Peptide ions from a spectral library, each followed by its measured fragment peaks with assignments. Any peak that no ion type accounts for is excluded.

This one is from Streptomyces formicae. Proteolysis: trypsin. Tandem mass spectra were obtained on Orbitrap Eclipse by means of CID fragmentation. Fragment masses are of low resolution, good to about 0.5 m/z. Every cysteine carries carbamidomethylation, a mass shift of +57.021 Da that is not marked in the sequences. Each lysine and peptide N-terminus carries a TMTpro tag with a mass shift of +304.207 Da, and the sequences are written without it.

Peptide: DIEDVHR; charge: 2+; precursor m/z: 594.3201
(175.11;0.041) y1
(312.18;0.032) y2
(394.22;0.019) y3-NH3
(411.30;0.858) y3
(412.22;0.048) y3 iso1
(420.22;0.247) b1
(505.25;0.029) a2
(526.21;0.107) y4
(585.29;0.375) parent-H2O^2+
(655.31;0.019) y5
(662.35;0.089) b3
(663.26;0.019) b3 iso1
(768.43;0.288) y6
(777.42;1.000) b4
(778.40;0.068) b4 iso1
(876.49;0.133) b5
(985.58;0.019) a6
(1013.50;0.280) b6
(1014.42;0.027) b6 iso1
Match probability: 0.99

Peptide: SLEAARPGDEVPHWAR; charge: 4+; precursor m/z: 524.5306
(285.15;0.160) y4^2+
(333.70;0.538) y5^2+
(383.14;0.124) y6^2+ or y10-NH3^3+
(432.26;0.215) y3
(433.28;0.050) y3 iso1
(447.73;0.088) y7^2+
(466.75;0.046) b6^2+
(487.90;0.093) y13^3+
(569.29;0.152) y4
(570.31;0.046) y4 iso1
(582.26;0.031) y10^2+
(601.37;0.379) b9^2+
(634.47;0.089) b3
(635.32;0.018) b3 iso1
(665.87;0.766) b10^2+
(666.39;1.000) y5
(715.40;0.672) b11^2+
(731.38;0.023) y13^2+
Match probability: 0.99